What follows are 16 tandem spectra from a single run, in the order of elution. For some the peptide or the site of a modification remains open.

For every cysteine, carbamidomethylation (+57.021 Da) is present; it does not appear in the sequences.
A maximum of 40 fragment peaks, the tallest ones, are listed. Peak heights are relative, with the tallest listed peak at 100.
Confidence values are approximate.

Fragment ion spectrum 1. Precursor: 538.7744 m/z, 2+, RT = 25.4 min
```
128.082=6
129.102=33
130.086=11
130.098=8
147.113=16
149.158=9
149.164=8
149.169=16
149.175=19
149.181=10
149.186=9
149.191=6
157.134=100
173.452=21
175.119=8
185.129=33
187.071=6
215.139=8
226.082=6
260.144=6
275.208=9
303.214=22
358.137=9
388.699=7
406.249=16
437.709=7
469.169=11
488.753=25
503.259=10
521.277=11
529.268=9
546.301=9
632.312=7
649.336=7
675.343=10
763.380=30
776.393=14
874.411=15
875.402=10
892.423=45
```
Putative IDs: {"ALENQDMKK": 0.99}
PTMs: none | From protein: Metal-dependent carboxypeptidase (taq, D5RE17) | Residues: 439-447 | Observed mass: 1075.534 Da
Assignments:
129.102 → y1-H2O
130.086 → y1-NH3
147.113 → y1
157.134 → a2
185.129 → b2
260.144 → internal MK
275.208 → y2
358.137 → internal NQD
406.249 → y3
437.709 → y7-H2O^2
503.259 → y8^2
521.277 → y4
632.312 → y5-NH3
649.336 → y5
763.380 → y6
874.411 → y7-H2O
875.402 → y7-NH3
892.423 → y7

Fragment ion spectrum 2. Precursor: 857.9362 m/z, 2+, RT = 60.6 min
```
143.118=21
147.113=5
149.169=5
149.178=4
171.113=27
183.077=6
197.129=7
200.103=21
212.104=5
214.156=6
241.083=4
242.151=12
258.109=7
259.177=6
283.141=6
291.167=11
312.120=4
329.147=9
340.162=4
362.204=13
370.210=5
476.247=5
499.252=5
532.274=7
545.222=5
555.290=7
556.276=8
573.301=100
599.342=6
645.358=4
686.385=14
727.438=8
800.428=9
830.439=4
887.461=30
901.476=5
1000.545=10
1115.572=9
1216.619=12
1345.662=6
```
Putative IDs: {"AVAQETDISNLPNAGSK": 0.99}
PTMs: none | From protein: Outer membrane autotransporter barrel domain protein (HMPREF0397_0489, D5RBA4) | Residues: 671-687 | Observed mass: 1713.858 Da
Assignments:
143.118 → a2
147.113 → y1
171.113 → b2
200.103 → internal AQ
212.104 → internal PN
214.156 → a3
242.151 → b3
258.109 → internal QE
283.141 → internal PNA
291.167 → y3
329.147 → internal AQE
340.162 → internal PNAG
362.204 → y4
370.210 → b4
476.247 → y5
499.252 → b5
555.290 → y6-H2O
556.276 → y6-NH3
573.301 → y6
686.385 → y7
800.428 → y8
887.461 → y9
1000.545 → y10
1115.572 → y11
1216.619 → y12
1345.662 → y13

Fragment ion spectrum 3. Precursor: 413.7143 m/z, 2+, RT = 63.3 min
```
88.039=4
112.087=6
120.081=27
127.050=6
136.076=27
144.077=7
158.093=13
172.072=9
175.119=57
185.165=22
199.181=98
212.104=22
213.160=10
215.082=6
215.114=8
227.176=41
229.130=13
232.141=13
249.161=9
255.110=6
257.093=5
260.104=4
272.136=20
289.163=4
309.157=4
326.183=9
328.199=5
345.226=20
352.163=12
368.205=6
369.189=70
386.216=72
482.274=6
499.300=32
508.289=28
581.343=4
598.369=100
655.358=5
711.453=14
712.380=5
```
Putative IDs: {"NGFYLGR": 0.99}
PTMs: none | From protein: Glutamine--fructose-6-phosphate aminotransferase [isomerizing] (glmS, Q8RG65) | Residues: 466-472 | Observed mass: 825.414 Da
Assignments:
112.087 → R-NH3 immonium
120.081 → F immonium
136.076 → Y immonium
144.077 → a2
158.093 → y1-NH3
172.072 → b2
175.119 → y1
215.114 → y2-NH3
232.141 → y2
328.199 → y3-NH3
345.226 → y3
508.289 → y4
655.358 → y5
712.380 → y6
Looks chimeric with: IIVIPNR (2+, m/z 412.77): b2 227.176, y2 289.163, y3 386.216, y4 499.300, y5 598.369, y6 711.453

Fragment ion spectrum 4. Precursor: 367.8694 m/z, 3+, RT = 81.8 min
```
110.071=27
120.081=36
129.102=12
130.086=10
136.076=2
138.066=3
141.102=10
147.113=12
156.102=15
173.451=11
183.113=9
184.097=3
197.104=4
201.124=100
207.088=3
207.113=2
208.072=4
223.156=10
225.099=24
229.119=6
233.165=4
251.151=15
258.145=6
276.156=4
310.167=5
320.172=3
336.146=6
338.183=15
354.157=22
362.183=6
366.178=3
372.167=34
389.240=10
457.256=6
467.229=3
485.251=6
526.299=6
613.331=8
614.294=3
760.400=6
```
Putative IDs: {"IDIFSHLEK": 0.99}
PTMs: none | From protein: ABC transporter, ATP-binding protein (lmrA, D5RAK7) | Residues: 100-108 | Observed mass: 1100.586 Da
Assignments:
110.071 → H immonium
120.081 → F immonium
129.102 → y1-H2O
130.086 → y1-NH3
147.113 → y1
197.104 → internal SH-CO
201.124 → a2
207.088 → internal SH-H2O
223.156 → internal HL-CO
225.099 → internal SH
229.119 → b2
251.151 → internal HL
258.145 → y2-H2O
276.156 → y2
320.172 → internal SHL-H2O
338.183 → internal SHL
354.157 → internal FSH-H2O
372.167 → internal FSH
389.240 → y3
485.251 → internal IFSH
526.299 → y4
613.331 → y5
760.400 → y6

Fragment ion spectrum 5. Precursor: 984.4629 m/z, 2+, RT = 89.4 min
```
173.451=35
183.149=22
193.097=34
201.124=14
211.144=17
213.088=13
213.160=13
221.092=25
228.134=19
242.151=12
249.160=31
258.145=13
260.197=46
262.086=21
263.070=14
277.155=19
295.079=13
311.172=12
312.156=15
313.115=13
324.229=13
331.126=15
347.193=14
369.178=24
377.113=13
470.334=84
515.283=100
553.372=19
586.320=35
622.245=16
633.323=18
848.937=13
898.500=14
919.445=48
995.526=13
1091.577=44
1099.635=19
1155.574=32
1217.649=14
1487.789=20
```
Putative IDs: {"M(+15.99)M(+15.99)GGNVETFAAQLAPAAEK": 0.90}
PTMs: oxidation on M1 and oxidation on M2 | From protein: Trigger factor (tig, Q8R5Z2) | Residues: 334-352 | Observed mass: 1966.911 Da
Assignments:
258.145 → y2-H2O
262.086 → internal M(+15.99)GG
295.079 → b2
311.172 → internal APAA
347.193 → y3
369.178 → internal PAAE
515.283 → y5
586.320 → y6
898.500 → y9
1217.649 → y12

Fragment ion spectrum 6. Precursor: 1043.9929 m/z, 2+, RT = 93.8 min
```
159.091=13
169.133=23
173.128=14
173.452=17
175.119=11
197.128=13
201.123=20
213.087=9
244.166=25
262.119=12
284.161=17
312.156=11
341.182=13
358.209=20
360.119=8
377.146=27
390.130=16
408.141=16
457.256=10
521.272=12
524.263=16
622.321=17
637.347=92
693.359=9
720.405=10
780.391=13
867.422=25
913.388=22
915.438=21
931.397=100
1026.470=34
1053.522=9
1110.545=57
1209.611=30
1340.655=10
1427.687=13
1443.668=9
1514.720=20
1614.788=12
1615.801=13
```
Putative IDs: {"FNDPVSSMVGSVSSATYNPK": 0.99}
PTMs: none | From protein: Organic solvent tolerance-like N-terminal domain-containing protein (HMPREF0397_0632, D5RBP7) | Residues: 570-589 | Observed mass: 2085.971 Da
Assignments:
244.166 → y2
262.119 → b2
284.161 → internal PVS
312.156 → internal DPV
341.182 → y3-NH3
358.209 → y3
360.119 → b3-NH3
377.146 → b3
521.272 → y4
622.321 → y5
693.359 → y6
780.391 → y7
867.422 → y8
1053.522 → y10
1110.545 → y11
1209.611 → y12
1340.655 → y13
1427.687 → y14
1514.720 → y15

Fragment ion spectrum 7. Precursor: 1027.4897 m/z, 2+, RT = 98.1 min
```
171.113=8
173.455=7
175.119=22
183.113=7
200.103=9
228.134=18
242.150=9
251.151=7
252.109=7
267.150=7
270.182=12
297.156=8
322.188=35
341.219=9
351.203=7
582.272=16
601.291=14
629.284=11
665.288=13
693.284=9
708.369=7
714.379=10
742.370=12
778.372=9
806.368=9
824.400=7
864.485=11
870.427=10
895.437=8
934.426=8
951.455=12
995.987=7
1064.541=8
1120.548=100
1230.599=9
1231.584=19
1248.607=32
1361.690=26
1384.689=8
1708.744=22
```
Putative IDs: {"FFM(+15.99)NHLQPQALEFMER": 0.90}
PTMs: oxidation on M3 | From protein: Putative glycolate oxidase, subunit GlcD (glcD, D5REL4) | Residues: 246-261 | Observed mass: 2052.965 Da
Assignments:
175.119 → y1
200.103 → internal QA
242.150 → internal LQ
251.151 → internal HL
252.109 → internal NH
267.150 → a2
297.156 → internal PQA
582.272 → y4
629.284 → b5-CH4SO
665.288 → a5
693.284 → b5
742.370 → b6-CH4SO
778.372 → a6
806.368 → b6
824.400 → y6
870.427 → b7-CH4SO
895.437 → y7
934.426 → b7
1120.548 → y9
1230.599 → y10-H2O
1231.584 → y10-NH3
1248.607 → y10
1361.690 → y11

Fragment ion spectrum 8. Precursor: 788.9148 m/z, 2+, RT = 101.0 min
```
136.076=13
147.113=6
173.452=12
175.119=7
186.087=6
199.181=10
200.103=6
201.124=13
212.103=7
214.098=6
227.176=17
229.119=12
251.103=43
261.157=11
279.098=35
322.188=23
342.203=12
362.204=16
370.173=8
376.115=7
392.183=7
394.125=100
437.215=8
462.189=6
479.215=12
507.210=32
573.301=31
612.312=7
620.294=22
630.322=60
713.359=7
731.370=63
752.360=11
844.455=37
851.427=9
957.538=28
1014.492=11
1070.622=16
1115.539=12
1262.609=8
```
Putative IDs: {"DYDILLITGPNTGGK": 0.99}
PTMs: none | From protein: Endonuclease MutS2 (mutS2, Q8RIK8) | Residues: 324-338 | Observed mass: 1575.815 Da
Assignments:
136.076 → Y immonium
147.113 → y1
199.181 → internal IL-CO
201.124 → internal DI-CO
212.103 → internal PN
227.176 → internal IL
229.119 → internal DI
251.103 → a2
261.157 → y3
279.098 → b2
342.203 → internal DIL
362.204 → y4
370.173 → internal TGPN
376.115 → b3-H2O
392.183 → internal YDI
394.125 → b3
479.215 → a4
507.210 → b4
573.301 → y6
612.312 → y7-H2O
620.294 → b5
630.322 → y7
713.359 → y8-H2O
731.370 → y8
844.455 → y9
957.538 → y10
1070.622 → y11

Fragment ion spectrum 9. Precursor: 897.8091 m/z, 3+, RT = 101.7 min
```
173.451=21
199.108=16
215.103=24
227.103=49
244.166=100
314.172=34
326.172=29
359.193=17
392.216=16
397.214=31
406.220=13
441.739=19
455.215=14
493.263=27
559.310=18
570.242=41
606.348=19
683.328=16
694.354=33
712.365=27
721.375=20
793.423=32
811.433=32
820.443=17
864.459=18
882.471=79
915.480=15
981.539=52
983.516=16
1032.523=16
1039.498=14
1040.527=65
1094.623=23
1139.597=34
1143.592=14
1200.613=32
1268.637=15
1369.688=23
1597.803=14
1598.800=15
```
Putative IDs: {"IHTSTATVAVLPEVEDIQEVTVDPK": 0.90}
PTMs: none | From protein: Peptide chain release factor 1 (prfA, Q8R5W0) | Residues: 203-227 | Observed mass: 2690.405 Da
Assignments:
199.108 → internal PE-CO
215.103 → internal VD
227.103 → internal PE
244.166 → y2
326.172 → internal PEV
359.193 → y3
397.214 → b8-H2O^2
406.220 → b8^2
441.739 → b9^2
455.215 → internal PEVE
559.310 → y5
570.242 → internal PEVED
683.328 → internal PEVEDI
694.354 → b7-H2O
712.365 → b7
793.423 → b8-H2O
811.433 → b8
864.459 → b9-H2O
882.471 → b9
915.480 → y8
981.539 → b10
1094.623 → b11
1143.592 → y10
1597.803 → y14
1598.800 → y14 isotope

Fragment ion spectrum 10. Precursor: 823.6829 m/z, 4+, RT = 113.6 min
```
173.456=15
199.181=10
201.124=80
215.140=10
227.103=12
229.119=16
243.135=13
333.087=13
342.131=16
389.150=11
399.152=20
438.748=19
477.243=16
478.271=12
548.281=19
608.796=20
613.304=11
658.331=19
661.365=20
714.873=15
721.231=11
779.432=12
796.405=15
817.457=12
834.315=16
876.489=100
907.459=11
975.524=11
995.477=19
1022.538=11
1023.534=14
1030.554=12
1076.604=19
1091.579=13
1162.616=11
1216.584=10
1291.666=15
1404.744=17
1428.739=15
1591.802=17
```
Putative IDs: {"KREEENSTLEVIYPEDGIISIPSTIMTVK": 0.90}
PTMs: none | From protein: ABC transporter, solute-binding protein (HMPREF0397_0121, D5RA86) | Residues: 240-268 | Observed mass: 3290.702 Da
Assignments:
201.124 → internal IS
215.140 → internal TL
227.103 → internal PE
229.119 → internal EV
243.135 → internal LE
342.131 → internal PED
399.152 → internal PEDG
438.748 → y8^2
478.271 → y4
608.796 → b10^2
658.331 → b11^2
714.873 → b12^2
779.432 → y7
796.405 → b13^2
876.489 → y8
995.477 → b17^2
1076.604 → y10
1216.584 → b10
1291.666 → b23-H2O^2
1428.739 → b12
1591.802 → b13

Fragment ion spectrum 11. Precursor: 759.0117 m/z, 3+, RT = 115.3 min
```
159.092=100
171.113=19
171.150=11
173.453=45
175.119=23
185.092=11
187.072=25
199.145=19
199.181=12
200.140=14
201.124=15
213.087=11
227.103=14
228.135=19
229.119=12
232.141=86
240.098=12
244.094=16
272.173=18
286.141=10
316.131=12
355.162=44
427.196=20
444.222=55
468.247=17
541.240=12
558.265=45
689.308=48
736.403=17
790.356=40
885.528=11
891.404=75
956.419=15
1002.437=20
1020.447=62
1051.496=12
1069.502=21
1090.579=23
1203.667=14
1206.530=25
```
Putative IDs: {"GLGEMNPEQLWETTMNPDGR": 0.99}
PTMs: none | From protein: DNA gyrase subunit B (gyrB, D5RE78) | Residues: 576-595 | Observed mass: 2274.013 Da
Assignments:
159.092 → W immonium
171.113 → b2
175.119 → y1
185.092 → internal PD-CO
187.072 → internal GE
200.140 → a3
213.087 → internal PD
227.103 → internal PE
228.135 → b3
232.141 → y2
316.131 → internal WE
355.162 → internal PEQ
427.196 → y4-NH3
444.222 → y4
468.247 → internal PEQL
541.240 → y5-NH3
558.265 → y5
689.308 → y6
790.356 → y7
891.404 → y8
956.419 → b9
1002.437 → y9-H2O
1020.447 → y9
1051.496 → b10-H2O
1069.502 → b10
1206.530 → y10

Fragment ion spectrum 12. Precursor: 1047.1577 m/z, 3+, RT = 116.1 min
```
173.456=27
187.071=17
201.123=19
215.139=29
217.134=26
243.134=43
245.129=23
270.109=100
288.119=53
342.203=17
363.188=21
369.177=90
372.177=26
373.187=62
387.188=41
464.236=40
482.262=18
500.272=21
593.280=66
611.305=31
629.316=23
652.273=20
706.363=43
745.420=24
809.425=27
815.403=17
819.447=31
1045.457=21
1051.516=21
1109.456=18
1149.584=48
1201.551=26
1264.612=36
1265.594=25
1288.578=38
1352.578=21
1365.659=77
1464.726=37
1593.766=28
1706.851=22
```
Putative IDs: {"EIEILNTCDTLPFQISGVDDNLSENM(+15.99)R": 0.60, "something unlisted": 0.40}
Observed mass: 3138.451 Da
Assignments:
215.139 → a2
243.134 → b2
372.177 → b3
652.273 → y5
815.403 → y7-CH4SO
1045.457 → y9-CH4SO
1109.456 → y9
1201.551 → y11-CH4SO
1288.578 → y12-CH4SO
1352.578 → y12
Looks chimeric with: DATVLEVTDGCLLIETSEK (2+, m/z 1047.02): b2 187.071, b3 288.119, y3 363.188, b4 387.188, y4 464.236, b5 500.272, y5 593.280, b6 629.316, y6 706.363, y7 819.447, y10 1149.584, y11 1264.612, y12 1365.659, y13 1464.726, y14 1593.766, y15 1706.851

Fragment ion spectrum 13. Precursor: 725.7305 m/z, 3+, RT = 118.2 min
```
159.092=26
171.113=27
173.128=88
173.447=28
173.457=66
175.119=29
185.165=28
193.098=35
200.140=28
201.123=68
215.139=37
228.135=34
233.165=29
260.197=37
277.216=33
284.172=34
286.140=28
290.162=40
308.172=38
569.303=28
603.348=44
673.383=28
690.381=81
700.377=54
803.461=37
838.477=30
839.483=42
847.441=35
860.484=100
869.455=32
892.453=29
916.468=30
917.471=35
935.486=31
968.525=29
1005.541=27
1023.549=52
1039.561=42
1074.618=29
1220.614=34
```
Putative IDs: {"IGAMGPLTGAVAIYGISATNGLK": 0.90}
PTMs: none | From protein: Receptor family ligand-binding protein (HMPREF0397_0475, D5RB90) | Residues: 37-59 | Observed mass: 2174.170 Da
Assignments:
171.113 → b2
228.135 → internal GAV
260.197 → y2
603.348 → y6
690.381 → y7
803.461 → y8
860.484 → y9
869.455 → b10
968.525 → b11
1005.541 → y10-H2O
1023.549 → y10
1039.561 → b12

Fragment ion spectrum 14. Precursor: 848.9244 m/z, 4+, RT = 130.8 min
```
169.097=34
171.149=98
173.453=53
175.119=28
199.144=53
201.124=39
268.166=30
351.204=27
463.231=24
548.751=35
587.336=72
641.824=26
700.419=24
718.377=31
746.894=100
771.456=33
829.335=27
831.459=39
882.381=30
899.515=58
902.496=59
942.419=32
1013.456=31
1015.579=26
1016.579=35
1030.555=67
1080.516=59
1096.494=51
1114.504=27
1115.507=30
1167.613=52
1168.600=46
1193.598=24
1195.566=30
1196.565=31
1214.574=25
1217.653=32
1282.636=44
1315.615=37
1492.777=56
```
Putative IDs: {"VVAMDLHADQIQGFFDIPLDHMQALPLMAR": 0.90}
PTMs: none | From protein: Ribose-phosphate pyrophosphokinase (prs, Q8RHM2) | Residues: 127-156 | Observed mass: 3391.668 Da
Assignments:
171.149 → a2
175.119 → y1
199.144 → b2
463.231 → internal PLDH
587.336 → y5
641.824 → y11^2
700.419 → y6
746.894 → y13^2
771.456 → y7
899.515 → y8
1030.555 → y9
1080.516 → b10
1167.613 → y10
1193.598 → b11
1282.636 → y11
1492.777 → y13

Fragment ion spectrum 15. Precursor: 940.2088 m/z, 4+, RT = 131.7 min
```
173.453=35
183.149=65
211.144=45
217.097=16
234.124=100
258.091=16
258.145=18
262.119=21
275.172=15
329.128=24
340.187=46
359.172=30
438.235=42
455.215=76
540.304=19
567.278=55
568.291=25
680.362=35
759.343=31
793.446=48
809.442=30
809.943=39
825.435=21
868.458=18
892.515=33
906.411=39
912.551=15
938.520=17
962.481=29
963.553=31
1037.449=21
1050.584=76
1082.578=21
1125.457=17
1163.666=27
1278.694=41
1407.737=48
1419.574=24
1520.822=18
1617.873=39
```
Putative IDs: {"ELSM(+15.99)DEFWALNVEAIAPCALENAITNHEAELIK": 0.30, "EISM(+15.99)DEFWALNVEAIAPCALENAITNHEAELIK": 0.30, "something unlisted": 0.40}
Observed mass: 3756.806 Da
Assignments under the best match:
1125.457 → b9

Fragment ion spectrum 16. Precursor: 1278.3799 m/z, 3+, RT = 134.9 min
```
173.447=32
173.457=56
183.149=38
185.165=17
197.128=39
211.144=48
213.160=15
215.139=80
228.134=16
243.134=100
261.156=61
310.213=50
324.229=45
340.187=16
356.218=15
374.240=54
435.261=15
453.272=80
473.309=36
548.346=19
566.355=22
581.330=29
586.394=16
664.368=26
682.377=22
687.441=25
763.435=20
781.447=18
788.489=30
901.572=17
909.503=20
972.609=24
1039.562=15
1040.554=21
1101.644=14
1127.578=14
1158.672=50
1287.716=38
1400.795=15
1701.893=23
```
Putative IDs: {"ELLPLLEQTVQMSKPVLIVADDIEGEALTTLVINK": 0.99}
PTMs: none | From protein: Chaperonin GroEL (groEL, Q8R5X7) | Residues: 230-264 | Observed mass: 3832.118 Da
Assignments:
183.149 → internal LP-CO
185.165 → internal VL-CO
197.128 → internal PV
211.144 → internal LP
213.160 → internal VL
215.139 → a2
228.134 → internal VQ
243.134 → b2
261.156 → y2
310.213 → internal PVL
324.229 → internal LLP
356.218 → b3
374.240 → y3
435.261 → b4-H2O
453.272 → b4
473.309 → y4
548.346 → b5-H2O
566.355 → b5
581.330 → internal PLLEQ
586.394 → y5
682.377 → internal PLLEQT
687.441 → y6
788.489 → y7
901.572 → y8
972.609 → y9
1101.644 → y10
1158.672 → y11
1287.716 → y12
1400.795 → y13
1701.893 → y16

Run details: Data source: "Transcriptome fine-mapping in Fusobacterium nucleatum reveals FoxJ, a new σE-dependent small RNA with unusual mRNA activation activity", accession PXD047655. The sample under study is from Fusobacterium nucleatum subsp. nucleatum ATCC 23726. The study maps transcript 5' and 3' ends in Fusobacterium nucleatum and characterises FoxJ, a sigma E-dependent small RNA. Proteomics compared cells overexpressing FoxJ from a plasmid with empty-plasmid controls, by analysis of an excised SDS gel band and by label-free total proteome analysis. Experimental condition: strain: ATCC 23726; material: cells; genome: NZ_CP028109.1. The peptides come from proteins digested with trypsin. Acquisition details: instrument Orbitrap Fusion, fragmentation HCD.